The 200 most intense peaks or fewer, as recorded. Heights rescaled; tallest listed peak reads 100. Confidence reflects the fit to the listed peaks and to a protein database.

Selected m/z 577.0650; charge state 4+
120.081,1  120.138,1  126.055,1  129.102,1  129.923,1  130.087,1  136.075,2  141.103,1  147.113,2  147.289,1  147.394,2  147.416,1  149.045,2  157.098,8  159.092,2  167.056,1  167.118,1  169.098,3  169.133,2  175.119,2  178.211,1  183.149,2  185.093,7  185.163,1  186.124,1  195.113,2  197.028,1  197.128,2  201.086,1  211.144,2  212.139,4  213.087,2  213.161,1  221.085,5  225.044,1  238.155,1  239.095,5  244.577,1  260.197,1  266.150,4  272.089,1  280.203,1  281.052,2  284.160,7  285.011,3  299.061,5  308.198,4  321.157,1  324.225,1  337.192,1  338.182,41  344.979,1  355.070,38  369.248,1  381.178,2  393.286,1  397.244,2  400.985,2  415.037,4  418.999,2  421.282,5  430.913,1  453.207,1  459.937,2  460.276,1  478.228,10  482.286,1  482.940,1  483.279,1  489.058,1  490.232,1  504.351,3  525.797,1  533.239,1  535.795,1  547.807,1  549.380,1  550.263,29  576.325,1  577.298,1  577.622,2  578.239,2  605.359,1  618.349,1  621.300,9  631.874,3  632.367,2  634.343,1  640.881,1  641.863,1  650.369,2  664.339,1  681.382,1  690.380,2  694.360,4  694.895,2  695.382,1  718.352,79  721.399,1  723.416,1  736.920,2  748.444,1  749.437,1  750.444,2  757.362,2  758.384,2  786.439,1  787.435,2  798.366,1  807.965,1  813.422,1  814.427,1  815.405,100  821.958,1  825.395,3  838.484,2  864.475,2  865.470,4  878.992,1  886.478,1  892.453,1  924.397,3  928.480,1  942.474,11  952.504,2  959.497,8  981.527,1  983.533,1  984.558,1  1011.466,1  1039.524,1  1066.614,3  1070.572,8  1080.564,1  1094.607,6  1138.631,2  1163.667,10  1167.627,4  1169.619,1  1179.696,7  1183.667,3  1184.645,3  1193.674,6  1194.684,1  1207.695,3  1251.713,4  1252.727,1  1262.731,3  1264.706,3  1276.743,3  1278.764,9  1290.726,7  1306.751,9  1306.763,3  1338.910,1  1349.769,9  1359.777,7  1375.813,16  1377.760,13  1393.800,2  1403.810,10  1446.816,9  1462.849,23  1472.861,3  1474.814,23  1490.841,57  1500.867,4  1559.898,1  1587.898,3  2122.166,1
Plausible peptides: {"SPVIMREEKPPLLPPAPDYR": "confident, 99%"}
Modified residues: none | Error: +0.4 ppm | Stretches of unproven order: S1-P2, M5-E7, P11-L12
What each peak is:
* 136.075 = imm. Y
* 141.103 = internal PA-CO
* 157.098 = a_2
* 167.118 = internal PP-CO
* 169.098 = internal PA
* 169.133 = internal PV-CO
* 175.119 = y_1
* 183.149 = internal PL-CO
* 185.093 = b_2
* 185.163 = internal VI-CO
* 195.113 = internal PP
* 197.128 = internal PV
* 211.144 = internal PL
* 213.087 = internal PD
* 213.161 = internal VI
* 266.150 = b_3-H2O
* 284.160 = b_3
* 308.198 = internal PPL
* 321.157 = y_2-NH3
* 338.182 = y_2
* 369.248 = a_4
* 381.178 = internal PAPD
* 397.244 = b_4
* 421.282 = internal PPLL
* 453.207 = y_3
* 478.228 = internal PPAPD
* 533.239 = y_4-NH3
* 550.263 = y_4
* 618.349 = y_11++
* 621.300 = y_5
* 718.352 = y_6
* 736.920 = b_13-H2O++
* 813.422 = b_7
* 814.427 = b_7 isotope
* 815.405 = y_7
* 928.480 = y_8
* 942.474 = b_8
* 1070.572 = b_9
* 1138.631 = y_10
* 1167.627 = b_10
* 1349.769 = a_12
* 1377.760 = b_12
* 1462.849 = a_13
* 1474.814 = y_13-H2O
* 1490.841 = b_13
* 1559.898 = a_14
* 1587.898 = b_14

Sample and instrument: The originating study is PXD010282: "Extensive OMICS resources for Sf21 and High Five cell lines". Species listed for the study: Spodoptera frugiperda and Trichoplusia ni. Experimental condition: strain: High Five; material: cells; extract: tryptic peptides, high pH reversed-phase prefractionated; method: MaxQuant Andromeda peak list, HCD FTMS. Digested with trypsin. These are deconvoluted peaks, so an ion of higher charge, the precursor included, can appear at its 1+ m/z.